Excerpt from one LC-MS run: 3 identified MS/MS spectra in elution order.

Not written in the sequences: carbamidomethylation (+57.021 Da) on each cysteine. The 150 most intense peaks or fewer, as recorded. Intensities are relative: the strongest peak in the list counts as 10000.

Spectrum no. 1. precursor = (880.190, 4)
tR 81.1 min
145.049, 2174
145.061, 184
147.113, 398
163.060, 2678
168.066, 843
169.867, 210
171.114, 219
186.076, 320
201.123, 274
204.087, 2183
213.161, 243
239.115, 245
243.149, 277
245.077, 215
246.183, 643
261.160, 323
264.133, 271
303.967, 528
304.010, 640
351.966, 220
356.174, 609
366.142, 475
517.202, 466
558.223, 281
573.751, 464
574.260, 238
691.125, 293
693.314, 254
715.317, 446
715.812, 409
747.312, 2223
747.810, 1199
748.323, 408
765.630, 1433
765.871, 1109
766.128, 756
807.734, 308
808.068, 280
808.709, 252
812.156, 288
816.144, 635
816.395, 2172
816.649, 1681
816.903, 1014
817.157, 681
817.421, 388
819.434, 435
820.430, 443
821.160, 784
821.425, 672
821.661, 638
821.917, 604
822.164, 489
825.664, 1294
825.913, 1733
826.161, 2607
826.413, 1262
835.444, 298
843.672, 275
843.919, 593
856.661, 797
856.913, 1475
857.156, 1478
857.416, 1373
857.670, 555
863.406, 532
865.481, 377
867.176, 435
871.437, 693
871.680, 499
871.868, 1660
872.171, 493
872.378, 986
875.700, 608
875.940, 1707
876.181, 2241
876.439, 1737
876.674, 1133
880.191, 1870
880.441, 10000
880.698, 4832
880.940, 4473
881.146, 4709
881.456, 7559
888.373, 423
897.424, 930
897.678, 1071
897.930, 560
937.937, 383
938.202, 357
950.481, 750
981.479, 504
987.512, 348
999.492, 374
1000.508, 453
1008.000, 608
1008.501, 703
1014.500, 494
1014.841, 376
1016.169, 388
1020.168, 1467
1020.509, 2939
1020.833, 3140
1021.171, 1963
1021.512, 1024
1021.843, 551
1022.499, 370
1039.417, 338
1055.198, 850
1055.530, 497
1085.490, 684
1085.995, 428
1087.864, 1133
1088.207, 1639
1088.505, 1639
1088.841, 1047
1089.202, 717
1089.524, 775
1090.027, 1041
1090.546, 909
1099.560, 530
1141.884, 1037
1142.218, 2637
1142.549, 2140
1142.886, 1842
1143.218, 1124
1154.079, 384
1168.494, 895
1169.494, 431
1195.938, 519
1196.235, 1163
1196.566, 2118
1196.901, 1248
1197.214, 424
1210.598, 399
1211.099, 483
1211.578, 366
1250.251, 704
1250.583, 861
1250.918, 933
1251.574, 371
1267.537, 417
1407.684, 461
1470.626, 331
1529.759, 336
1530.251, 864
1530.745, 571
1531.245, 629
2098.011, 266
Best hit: FAHTNVESLVNKYDDDGEGITLFRPSHLTNK (prob. 90%)
PTMs: none; Calculated monoisotopic mass: 3516.7274 Da
Labelled peaks: [(147.113, "y1"), (261.160, "y2"), (835.444, "y15^2+"), (950.481, "y17^2+"), (1008.000, "y18^2+"), (1210.598, "y21^2+"), (825.664, "y29^4+"), (356.174, "b3"), (999.492, "b9"), (981.479, "b9-18"), (875.700, "prec-18^4+"), (875.940, "prec-17^4+"), (880.191, "prec^4+"), (825.913, "y29^4+ isotope"), (826.161, "y29^4+ 2nd isotope"), (826.413, "y29^4+ 3rd isotope"), (1008.501, "y18^2+ isotope"), (1211.099, "y21^2+ isotope")]

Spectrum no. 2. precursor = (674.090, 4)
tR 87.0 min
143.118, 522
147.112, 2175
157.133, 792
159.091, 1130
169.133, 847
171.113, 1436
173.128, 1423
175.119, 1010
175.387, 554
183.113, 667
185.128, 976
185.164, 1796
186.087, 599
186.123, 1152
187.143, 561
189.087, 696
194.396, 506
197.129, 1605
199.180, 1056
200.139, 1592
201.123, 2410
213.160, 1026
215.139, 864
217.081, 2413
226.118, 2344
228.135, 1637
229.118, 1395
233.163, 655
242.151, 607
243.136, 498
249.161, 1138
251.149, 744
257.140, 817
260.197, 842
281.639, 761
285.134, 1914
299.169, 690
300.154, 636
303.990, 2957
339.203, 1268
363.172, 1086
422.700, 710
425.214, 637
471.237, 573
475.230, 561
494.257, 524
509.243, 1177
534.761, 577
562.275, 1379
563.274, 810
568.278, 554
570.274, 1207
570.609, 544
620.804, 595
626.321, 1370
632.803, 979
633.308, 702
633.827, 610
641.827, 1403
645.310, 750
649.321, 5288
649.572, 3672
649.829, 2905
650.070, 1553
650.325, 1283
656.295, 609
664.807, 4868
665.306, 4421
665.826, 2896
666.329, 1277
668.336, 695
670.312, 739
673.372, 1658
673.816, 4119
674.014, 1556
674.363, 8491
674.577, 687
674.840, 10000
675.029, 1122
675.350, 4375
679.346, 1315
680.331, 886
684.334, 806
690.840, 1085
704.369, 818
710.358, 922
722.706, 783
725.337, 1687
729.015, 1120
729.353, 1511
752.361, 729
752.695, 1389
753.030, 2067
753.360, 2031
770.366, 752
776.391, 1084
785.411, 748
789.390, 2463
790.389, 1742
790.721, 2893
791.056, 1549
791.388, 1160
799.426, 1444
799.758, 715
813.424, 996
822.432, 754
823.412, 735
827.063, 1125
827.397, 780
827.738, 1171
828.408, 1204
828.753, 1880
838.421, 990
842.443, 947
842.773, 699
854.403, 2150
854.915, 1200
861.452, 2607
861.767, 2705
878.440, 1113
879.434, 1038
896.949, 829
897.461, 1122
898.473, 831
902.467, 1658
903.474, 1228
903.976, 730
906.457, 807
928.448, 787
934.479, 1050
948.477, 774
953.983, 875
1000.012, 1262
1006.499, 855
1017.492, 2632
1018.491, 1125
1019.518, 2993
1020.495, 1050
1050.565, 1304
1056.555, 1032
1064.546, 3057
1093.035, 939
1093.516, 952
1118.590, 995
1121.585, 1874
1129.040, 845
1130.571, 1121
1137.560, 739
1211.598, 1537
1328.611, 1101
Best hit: VPQIAFGSSVHIEPYTELYHYSR (prob. 90%)
PTMs: none; Calculated monoisotopic mass: 2692.3286 Da
Labelled peaks: [(175.119, "y1"), (425.214, "y3"), (562.275, "y4"), (281.639, "y4^2+"), (725.337, "y5"), (363.172, "y5^2+"), (838.421, "y6"), (534.761, "y8^2+"), (1328.611, "y10"), (664.807, "y10^2+"), (854.403, "y13^2+"), (1093.035, "y18^2+"), (729.015, "y18^3+"), (752.695, "y19^3+"), (649.321, "y22^4+"), (197.129, "b2"), (813.424, "b15^2+"), (928.448, "b17^2+"), (475.230, "y7-18^2+"), (656.295, "y10-17^2+"), (169.133, "a2"), (563.274, "y4 isotope"), (649.572, "y22^4+ isotope"), (649.829, "y22^4+ 2nd isotope"), (665.306, "y10^2+ isotope"), (729.353, "y18^3+ isotope"), (753.030, "y19^3+ isotope"), (753.360, "y19^3+ 2nd isotope")]

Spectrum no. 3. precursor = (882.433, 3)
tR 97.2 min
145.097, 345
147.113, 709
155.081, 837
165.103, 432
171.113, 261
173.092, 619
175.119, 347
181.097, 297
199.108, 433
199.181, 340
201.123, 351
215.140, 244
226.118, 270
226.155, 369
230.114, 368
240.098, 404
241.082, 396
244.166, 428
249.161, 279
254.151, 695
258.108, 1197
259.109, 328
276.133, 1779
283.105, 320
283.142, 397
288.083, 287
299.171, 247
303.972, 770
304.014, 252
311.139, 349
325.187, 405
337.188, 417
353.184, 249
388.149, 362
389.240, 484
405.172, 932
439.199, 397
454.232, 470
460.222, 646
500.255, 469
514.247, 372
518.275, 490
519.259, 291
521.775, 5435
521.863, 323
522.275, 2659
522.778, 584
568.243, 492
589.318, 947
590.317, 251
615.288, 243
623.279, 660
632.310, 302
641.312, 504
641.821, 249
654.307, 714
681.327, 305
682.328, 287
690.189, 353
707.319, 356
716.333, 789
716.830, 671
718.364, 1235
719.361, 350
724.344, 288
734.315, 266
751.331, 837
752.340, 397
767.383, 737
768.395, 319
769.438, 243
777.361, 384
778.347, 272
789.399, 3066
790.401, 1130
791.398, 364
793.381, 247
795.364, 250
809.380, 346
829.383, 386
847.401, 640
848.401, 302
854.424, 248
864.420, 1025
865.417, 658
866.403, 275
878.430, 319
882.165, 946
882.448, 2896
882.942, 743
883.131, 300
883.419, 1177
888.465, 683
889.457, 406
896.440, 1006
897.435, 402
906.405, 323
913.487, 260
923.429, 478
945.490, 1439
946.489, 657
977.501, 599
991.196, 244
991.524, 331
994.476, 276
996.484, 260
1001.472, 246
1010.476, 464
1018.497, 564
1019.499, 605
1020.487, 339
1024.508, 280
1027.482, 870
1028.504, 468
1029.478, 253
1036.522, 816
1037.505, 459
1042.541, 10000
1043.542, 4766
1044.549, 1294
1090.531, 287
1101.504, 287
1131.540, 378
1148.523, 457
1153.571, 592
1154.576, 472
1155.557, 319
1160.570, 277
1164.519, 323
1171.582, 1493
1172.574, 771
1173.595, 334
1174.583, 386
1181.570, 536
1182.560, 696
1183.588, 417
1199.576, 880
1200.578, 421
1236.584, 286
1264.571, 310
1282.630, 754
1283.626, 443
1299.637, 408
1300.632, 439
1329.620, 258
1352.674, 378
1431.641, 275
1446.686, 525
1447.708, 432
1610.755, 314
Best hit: ATPTFNYQLYFQEPGVAEAELEK (prob. 99%)
PTMs: none; Calculated monoisotopic mass: 2644.2697 Da
Labelled peaks: [(147.113, "y1"), (389.240, "y3"), (518.275, "y4"), (589.318, "y5"), (718.364, "y6"), (789.399, "y7"), (888.465, "y8"), (945.490, "y9"), (1042.541, "y10"), (521.775, "y10^2+"), (1171.582, "y11"), (1299.637, "y12"), (173.092, "b2"), (632.310, "b6"), (795.364, "b7"), (923.429, "b8"), (1036.522, "b9"), (1199.576, "b10"), (1153.571, "y11-18"), (1282.630, "y12-17"), (641.312, "y12-18^2+"), (641.821, "y12-17^2+"), (155.081, "b2-18"), (353.184, "b4-18"), (500.255, "b5-18"), (777.361, "b7-18"), (778.347, "b7-17"), (906.405, "b8-17"), (1018.497, "b9-18"), (1181.570, "b10-18"), (1182.560, "b10-17"), (1329.620, "b11-17"), (145.097, "a2"), (171.113, "int VA"), (181.097, "int TP-18"), (199.108, "int TP"), (230.114, "int QE-28"), (240.098, "int QE-18"), (254.151, "int PGV"), (258.108, "int QE"), (276.133, "int FQ"), (283.142, "int YF-28"), (311.139, "int YF"), (325.187, "int PGVA"), (439.199, "int YFQ"), (454.232, "int PGVAE"), (460.222, "int PTFN"), (519.259, "int NYQL"), (568.243, "int YFQE"), (623.279, "int PTFNY"), (259.109, "int QE isotope"), (522.275, "y10^2+ isotope"), (522.778, "y10^2+ 2nd isotope"), (590.317, "y5 isotope"), (719.361, "y6 isotope"), (790.401, "y7 isotope"), (791.398, "y7 2nd isotope"), (946.489, "y9 isotope"), (1019.499, "b9-18 isotope"), (1043.542, "y10 isotope"), (1044.549, "y10 2nd isotope"), (1154.576, "y11-18 isotope"), (1200.578, "b10 isotope"), (1283.626, "y12-17 isotope"), (1300.632, "y12 isotope")]

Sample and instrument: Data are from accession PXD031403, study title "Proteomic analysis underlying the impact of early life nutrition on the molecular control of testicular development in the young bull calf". Material from Bos taurus was analysed. Conditions of this sample: material: testes parenchyma. Digested with trypsin. Setup: Q Exactive, HCD.